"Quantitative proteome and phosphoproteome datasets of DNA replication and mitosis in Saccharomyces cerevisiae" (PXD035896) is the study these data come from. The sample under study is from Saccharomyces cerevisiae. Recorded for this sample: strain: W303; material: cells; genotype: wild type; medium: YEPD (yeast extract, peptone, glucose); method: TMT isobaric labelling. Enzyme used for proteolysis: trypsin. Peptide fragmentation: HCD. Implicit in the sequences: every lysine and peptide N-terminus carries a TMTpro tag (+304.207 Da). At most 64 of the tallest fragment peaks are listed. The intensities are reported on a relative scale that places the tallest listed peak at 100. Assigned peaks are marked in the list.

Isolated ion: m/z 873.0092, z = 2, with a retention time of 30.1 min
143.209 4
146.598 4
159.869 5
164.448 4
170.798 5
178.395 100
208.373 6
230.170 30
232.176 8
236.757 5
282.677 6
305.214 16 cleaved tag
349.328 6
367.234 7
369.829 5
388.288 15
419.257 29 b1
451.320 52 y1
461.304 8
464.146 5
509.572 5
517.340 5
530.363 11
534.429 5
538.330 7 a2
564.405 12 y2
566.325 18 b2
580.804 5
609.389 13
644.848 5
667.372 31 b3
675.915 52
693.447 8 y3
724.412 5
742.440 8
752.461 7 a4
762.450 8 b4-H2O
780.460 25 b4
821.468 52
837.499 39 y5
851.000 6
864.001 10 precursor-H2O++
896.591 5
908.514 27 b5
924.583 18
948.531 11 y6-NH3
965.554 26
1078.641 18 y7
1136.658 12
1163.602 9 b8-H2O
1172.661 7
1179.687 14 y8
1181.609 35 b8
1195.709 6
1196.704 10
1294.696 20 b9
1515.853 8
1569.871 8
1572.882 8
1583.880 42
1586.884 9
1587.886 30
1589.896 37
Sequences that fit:
1. NFTIQGSEIK (confidence 0.99)
Mods: only the fixed ones | Error: +1.3 ppm | Matched intensity: 39% | Taxon: Saccharomyces cerevisiae | Residues the ladder does not order: G6-S7